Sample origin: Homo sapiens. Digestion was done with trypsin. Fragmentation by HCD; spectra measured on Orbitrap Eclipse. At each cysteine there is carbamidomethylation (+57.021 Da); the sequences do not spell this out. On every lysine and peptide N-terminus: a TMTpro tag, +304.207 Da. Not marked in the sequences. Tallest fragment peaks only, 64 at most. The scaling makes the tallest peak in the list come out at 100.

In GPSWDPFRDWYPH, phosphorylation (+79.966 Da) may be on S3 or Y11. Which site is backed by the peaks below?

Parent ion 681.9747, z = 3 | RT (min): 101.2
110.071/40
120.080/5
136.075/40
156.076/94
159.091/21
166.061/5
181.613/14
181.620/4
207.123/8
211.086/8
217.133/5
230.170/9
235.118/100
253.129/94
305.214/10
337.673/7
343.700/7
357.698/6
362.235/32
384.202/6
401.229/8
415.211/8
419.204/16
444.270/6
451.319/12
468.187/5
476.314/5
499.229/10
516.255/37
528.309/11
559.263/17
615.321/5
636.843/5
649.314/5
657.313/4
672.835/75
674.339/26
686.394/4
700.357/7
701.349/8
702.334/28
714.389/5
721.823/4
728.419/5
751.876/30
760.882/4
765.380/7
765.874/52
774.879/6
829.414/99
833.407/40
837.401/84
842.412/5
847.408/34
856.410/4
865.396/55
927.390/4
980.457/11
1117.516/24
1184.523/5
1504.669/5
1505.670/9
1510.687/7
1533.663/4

The ions y8²⁺ at 559.263, b5 at 927.390 and y8 at 1117.516 fit S3 and not Y11. GPS[Phospho]WDPFRDWYPH, modified at S3.

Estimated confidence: 99%
Matched peaks: immonium H = 110.071 | immonium F = 120.080 | immonium Y = 136.075 | y1 = 156.076 | immonium W = 159.091 | y2-H2O = 235.118 | y2 = 253.129 | cleaved tag = 305.214 | b1 = 362.235 | internal-PFR = 401.229 | internal-FRD = 419.204 | internal-DPFR = 516.255 | b3-H3PO4 = 528.309 | y8²⁺ = 559.263 | b8-H3PO4²⁺ = 615.321 | precursor-H3PO4³⁺ = 649.314 | b9-H3PO4²⁺ = 672.835 | internal-PFRDW = 702.334 | b4-H3PO4 = 714.389 | b9²⁺ = 721.823 | b10-H3PO4²⁺ = 765.874 | b5-H3PO4 = 829.414 | b11-H3PO4²⁺ = 847.408 | internal-PFRDWY = 865.396 | b5 = 927.390 | y8 = 1117.516